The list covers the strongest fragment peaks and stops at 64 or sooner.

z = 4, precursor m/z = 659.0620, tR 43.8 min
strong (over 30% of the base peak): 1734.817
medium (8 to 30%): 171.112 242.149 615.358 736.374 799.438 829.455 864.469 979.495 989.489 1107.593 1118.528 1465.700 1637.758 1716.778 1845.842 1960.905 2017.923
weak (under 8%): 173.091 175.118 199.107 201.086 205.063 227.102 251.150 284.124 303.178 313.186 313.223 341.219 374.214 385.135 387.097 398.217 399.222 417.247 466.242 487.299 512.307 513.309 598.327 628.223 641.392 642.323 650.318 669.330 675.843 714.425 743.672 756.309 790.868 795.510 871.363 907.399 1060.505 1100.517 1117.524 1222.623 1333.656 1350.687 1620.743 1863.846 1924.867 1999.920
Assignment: AVAVAGM(ox)GPEPGDDQDKDKGNVYQR, 99%
Intensity explained: 67%
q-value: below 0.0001
Protein: Cytosol aminopeptidase domain-containing protein (g.27273, A0A1B6GLC1)
Order not fixed by the main ion series: A1-V2, A5-M7, G20-V22
Interpreted peaks:
mz,ion
1734.817,y_15+
2017.923,y_18+
864.469,y_7+
1845.842,y_16-H2O+
1637.758,y_14+
171.112,b_2+
1465.700,y_12+
1960.905,y_17+
242.149,b_3+
1716.778,y_15-H2O+
736.374,y_6+
979.495,y_8+
1107.593,y_9+
175.118,y_1+
466.242,y_3+
1999.920,y_18-H2O+
303.178,y_2+
1333.656,y_11-NH3+
385.135,int PGDD
628.223,int PGDDQD
1863.846,y_16+
1620.743,y_14-NH3+
1350.687,y_11+
227.102,int PE
1222.623,y_10+
284.124,int GPE
790.868,y_13++
675.843,y_11++
205.063,int GM(ox)
199.107,int PE-CO
341.219,b_4+
313.223,a_4+

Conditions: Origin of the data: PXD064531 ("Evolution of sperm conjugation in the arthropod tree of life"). Conditions of this sample: organism: Cuerna striata; material: spermatostyles (pooled from several males); extract: SDS-PAGE gel slice, in-gel tryptic digest; fraction: gel slice 2. Proteins were digested with trypsin. Acquired on Orbitrap Fusion Lumos.